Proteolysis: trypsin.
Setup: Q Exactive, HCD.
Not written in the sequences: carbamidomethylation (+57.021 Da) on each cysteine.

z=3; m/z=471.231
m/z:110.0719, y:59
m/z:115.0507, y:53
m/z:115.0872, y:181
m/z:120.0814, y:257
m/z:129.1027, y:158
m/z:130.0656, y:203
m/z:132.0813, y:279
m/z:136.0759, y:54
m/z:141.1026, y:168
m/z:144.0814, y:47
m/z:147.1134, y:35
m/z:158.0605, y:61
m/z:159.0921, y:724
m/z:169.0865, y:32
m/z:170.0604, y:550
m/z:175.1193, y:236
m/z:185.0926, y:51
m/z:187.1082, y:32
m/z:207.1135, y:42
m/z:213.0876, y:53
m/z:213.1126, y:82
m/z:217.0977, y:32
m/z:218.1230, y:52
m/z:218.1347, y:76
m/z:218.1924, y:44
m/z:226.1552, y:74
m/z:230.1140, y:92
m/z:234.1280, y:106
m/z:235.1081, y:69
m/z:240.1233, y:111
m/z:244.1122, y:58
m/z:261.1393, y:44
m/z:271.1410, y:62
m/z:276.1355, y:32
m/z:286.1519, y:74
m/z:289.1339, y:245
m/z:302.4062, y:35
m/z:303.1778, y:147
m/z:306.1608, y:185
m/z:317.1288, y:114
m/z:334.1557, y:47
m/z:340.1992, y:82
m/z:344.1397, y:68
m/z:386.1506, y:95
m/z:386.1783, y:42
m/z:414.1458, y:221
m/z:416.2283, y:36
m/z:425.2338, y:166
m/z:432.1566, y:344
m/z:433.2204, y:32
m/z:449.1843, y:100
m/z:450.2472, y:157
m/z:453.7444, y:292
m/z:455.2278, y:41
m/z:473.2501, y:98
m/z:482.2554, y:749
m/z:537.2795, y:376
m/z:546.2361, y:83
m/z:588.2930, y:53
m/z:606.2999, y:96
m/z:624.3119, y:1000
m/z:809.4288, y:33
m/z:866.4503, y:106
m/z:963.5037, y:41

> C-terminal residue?
The residue is arginine (R).

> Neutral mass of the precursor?
Mass (neutral) 1410.671 Da, computed as (m/z − 1.00728) × 3.

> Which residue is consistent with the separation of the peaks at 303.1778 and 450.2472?
Between the peaks lies a gap of 147.0694, matching phenylalanine (F), for which the residue mass is 147.0684.

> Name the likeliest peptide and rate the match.
WFDPK(gg)SSFQR
Reliability: very strong

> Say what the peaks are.
- 120.0814: imm(F)
- 159.0921: imm(W)
- 175.1193: y1
- 185.0926: internal-DP-CO
- 207.1135: internal-SF-CO
- 213.0876: internal-DP
- 217.0977: internal-SF-H2O
- 235.1081: internal-SF
- 276.1355: internal-FQ
- 286.1519: y2-NH3
- 303.1778: y2
- 306.1608: a2
- 334.1557: b2
- 340.1992: internal-PK(gg)
- 386.1783: b5-NH3++
- 433.2204: y3-NH3
- 449.1843: b3
- 450.2472: y3
- 455.2278: internal-DPK(gg)
- 473.2501: y7-H2O++
- 482.2554: y7++
- 537.2795: y4
- 546.2361: b4
- 606.2999: y5-H2O
- 624.3119: y5
- 866.4503: y6
- 963.5037: y7